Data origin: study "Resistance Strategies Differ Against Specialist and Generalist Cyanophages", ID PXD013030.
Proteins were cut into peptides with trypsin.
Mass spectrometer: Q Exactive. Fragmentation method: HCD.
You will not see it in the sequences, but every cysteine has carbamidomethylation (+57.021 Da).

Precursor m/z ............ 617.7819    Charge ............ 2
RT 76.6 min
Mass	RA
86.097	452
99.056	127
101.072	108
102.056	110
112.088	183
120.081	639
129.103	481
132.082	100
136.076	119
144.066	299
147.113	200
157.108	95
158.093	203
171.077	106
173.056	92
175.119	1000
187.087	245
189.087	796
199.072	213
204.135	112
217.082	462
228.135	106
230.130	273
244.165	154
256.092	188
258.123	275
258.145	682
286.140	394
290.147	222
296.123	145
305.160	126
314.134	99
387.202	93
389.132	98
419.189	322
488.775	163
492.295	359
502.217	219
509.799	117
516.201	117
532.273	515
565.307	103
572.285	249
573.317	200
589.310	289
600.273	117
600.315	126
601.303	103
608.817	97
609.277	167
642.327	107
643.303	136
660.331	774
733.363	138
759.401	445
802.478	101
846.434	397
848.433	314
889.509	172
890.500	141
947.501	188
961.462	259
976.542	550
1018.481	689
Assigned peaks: 175.119 y1+, 189.087 a2+, 660.331 y5+, 1018.481 y9+, 532.273 y4+, 217.082 b2+, 86.097 imm L/I, 759.401 y6+, 846.434 y7+, 419.189 y3+, 961.462 y8+, 290.147 y2+, 199.072 b2-H2O+, 158.093 y1-NH3+, 256.092 b3-H2O+, 112.088 imm R-NH3, 643.303 y5-NH3+, 102.056 imm E, 101.072 imm Q, 642.327 y5-H2O+, 228.135 int. VQ, 389.132 b4+, 157.108 y1-H2O+, 173.056 int. GN[+0.9840]
Peptide: DTGN[+0.9840]SVQLEDR
Match confidence: confident
PTMs: deamidation on N4
Matched intensity: 48%
Cleavages seen: 9 of 10
Order not shown by the fragments: D1-T2